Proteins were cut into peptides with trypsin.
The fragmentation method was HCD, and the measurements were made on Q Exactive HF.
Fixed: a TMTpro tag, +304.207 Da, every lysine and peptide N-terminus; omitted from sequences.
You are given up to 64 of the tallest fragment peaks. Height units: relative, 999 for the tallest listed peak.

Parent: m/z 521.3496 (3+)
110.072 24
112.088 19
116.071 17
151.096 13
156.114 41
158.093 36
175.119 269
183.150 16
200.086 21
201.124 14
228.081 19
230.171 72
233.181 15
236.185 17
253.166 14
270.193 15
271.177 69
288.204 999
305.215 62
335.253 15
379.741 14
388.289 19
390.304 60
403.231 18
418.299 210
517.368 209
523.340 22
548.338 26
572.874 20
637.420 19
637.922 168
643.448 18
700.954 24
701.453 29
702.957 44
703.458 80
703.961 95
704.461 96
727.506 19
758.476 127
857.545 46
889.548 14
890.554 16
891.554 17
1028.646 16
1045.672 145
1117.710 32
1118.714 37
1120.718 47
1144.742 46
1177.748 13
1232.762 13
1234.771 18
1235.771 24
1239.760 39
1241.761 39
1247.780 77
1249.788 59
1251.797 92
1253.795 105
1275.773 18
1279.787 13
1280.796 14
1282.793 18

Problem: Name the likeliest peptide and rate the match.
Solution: {"IVPIKDIR": "99%"}

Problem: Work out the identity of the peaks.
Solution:
288.20 → y2
175.12 → y1
418.30 → b1
517.37 → b2
637.92 → b6++
1045.67 → y6
758.48 → internal-PIKD
271.18 → y2-NH3
305.22 → intact tag
390.30 → a1
1144.74 → y7
158.09 → y1-NH3
548.34 → internal-KD
523.34 → y6++
572.87 → y7++
727.51 → b4
112.09 → immonium R-NH3
643.45 → internal-PIK
403.23 → y3
1028.65 → y6-NH3
270.19 → y2-H2O

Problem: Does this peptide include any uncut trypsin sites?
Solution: After K5; 1 in total.

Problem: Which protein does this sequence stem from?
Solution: Insulin-degrading enzyme (Ide, Q9JHR7), residues 304 to 311.

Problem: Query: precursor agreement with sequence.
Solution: Calculated m/z 521.3477 implies an error of +3.7 ppm.